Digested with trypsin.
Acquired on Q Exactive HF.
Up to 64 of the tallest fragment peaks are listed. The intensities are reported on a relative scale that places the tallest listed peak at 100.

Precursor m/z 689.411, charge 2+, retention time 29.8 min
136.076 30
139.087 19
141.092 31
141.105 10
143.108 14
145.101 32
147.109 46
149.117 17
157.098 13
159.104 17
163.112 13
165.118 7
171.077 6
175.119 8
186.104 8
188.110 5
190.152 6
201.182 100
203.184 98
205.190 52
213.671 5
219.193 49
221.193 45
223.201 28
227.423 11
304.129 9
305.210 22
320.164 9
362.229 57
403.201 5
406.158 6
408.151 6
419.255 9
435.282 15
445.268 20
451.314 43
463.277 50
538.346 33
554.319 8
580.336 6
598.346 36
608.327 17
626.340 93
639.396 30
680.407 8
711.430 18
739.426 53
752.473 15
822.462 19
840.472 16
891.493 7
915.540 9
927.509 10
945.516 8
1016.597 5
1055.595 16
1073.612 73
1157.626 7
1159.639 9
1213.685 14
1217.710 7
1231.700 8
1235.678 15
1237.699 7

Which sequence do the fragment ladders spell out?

Precursor at m/z 689.411 and 2+, hence neutral mass 1376.807 Da.

The y ions, taken from the C-terminus, build up from water plus a proton (19.018):
y1 451.314: +432.296 = K(+304.21)
y2 538.346: +87.032 = S
y3 639.396: +101.050 = T
y4 752.473: +113.077 = L/I
y5 915.540: +163.067 = Y
y6 1016.597: +101.057 = T
Interval from the last y ion to the full peptide (MH+): 361.22 = G with the terminal +304.21

The b ions, taken from the N-terminus, build up from a proton (1.007):
b1 362.229: +361.222 = G with the terminal +304.21
b2 463.277: +101.048 = T
b3 626.340: +163.063 = Y
b4 739.426: +113.086 = L/I
b5 840.472: +101.046 = T
b6 927.509: +87.037 = S
Gap from the last b ion to MH+ - H2O: 432.30 = K(+304.21)

Match: [+304.2054]-GTYLTSK[+304.2054], calculated mass 1376.812 Da. The masses do not tell L from I, so that choice is not read from the ladders.

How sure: 0.99
Fragment matches: Imm-Y = 136.08, cleaved tag = 305.21, b1 = 362.23, a2 = 435.28, b2-18 = 445.27, y1 = 451.31, b2 = 463.28, y2 = 538.35, a3 = 598.35, b3-18 = 608.33, b3 = 626.34, y3 = 639.40, parent-18^2 = 680.41, a4 = 711.43, b4 = 739.43, y4 = 752.47, b5-18 = 822.46, b5 = 840.47, y5 = 915.54, b6 = 927.51, y6 = 1016.60